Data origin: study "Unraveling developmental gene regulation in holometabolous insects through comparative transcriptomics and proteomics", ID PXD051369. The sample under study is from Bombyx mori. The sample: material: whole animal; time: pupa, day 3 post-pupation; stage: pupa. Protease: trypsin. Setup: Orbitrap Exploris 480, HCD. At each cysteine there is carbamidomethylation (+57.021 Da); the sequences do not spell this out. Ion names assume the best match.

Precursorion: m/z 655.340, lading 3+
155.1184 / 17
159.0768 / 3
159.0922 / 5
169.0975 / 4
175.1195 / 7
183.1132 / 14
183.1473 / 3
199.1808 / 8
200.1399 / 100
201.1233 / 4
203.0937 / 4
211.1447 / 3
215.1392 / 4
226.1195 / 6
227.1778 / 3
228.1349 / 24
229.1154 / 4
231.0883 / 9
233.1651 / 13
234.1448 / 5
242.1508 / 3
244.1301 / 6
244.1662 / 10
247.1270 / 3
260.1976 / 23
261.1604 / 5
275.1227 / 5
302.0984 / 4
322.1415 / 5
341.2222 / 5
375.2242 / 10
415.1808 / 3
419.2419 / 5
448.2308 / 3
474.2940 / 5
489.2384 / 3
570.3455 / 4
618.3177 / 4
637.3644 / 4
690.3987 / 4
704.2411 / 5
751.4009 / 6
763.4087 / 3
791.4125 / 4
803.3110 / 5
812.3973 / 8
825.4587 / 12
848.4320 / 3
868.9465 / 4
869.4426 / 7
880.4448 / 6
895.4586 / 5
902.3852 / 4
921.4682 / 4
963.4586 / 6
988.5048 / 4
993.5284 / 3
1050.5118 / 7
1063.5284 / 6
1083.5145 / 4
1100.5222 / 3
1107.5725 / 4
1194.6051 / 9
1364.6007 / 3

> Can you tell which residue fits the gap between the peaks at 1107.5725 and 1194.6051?
The interval measures 87.0326 and matches serine (S), residue mass 87.0320.

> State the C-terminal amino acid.
K, that is, lysine.

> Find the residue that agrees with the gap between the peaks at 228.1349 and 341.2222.
The observed gap, 113.0873, agrees with the residue mass of leucine or isoleucine (L/I), 113.0841.

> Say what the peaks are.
[(260.20, "y(2) +IK"), (375.22, "y(3) +D"), (474.29, "y(4) +V"), (637.36, "y(5) +Y"), (751.40, "y(6) +N"), (880.44, "y(7) +E"), (993.53, "y(8) +L"), (1107.57, "y(9) +N"), (1194.61, "y(10) +S"), (812.40, "y(14)(2+)"), (868.95, "y(15)(2+) +L"), (228.13, "b(2) +NI"), (341.22, "b(3) +L"), (200.14, "a(2)"), (199.18, "int. IL-CO"), (227.18, "int. IL"), (244.13, "int. DK"), (302.10, "int. N[+0.9840]AD"), (415.18, "int. LN[+0.9840]AD"), (869.44, "y(15)(2+)+i")]

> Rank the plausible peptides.
NILN[+0.9840]ADKSNLENYVDIK [good]

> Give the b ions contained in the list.
b2 and b3.

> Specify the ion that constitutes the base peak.
The peak at m/z 200.1399 is the ion a(2), which here means the first 2 residues (NI), charge 1+, minus CO.

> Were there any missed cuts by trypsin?
Missed sites: 1, after K7.